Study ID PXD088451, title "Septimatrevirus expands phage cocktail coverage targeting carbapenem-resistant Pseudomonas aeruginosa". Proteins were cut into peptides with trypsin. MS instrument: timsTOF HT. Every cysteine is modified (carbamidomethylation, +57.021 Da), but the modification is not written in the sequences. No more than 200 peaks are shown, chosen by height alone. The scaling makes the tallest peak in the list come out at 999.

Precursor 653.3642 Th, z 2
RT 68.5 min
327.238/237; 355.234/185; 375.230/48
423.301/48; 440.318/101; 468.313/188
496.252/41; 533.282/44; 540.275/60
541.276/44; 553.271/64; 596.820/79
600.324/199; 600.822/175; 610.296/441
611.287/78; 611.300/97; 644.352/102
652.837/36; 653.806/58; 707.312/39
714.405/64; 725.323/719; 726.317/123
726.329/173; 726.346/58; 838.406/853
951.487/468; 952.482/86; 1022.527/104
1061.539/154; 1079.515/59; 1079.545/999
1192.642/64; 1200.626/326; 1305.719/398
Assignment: LIGALLDGGYSAR
How sure: confident, 99%
Not ruled out: -
PTMs: none; Elemental formula: C58H96N16O18; Calculated mass: 1304.7089 Da; Error: +3.8 ppm; Explained intensity: 78%; Observed mass: 1304.714 Da
Marked peaks:
- y(4), 496.252
- y(5), 553.271
- y(6), 610.296
- y(7), 725.323
- y(8), 838.406
- y(9), 951.487
- y(10), 1022.527
- y(11), 1079.545
- y(11) 2+, 540.275
- y(12), 1192.642
- y(12) 2+, 596.820
- b(4), 355.234
- b(5), 468.313
- y(7)-H2O, 707.312
- y(11)-H2O, 1061.539
- a(4), 327.238
- precursor-H2O 2+, 644.352
- precursor, 1305.719
- y(6) 13C, 611.300
- y(7) 13C, 726.329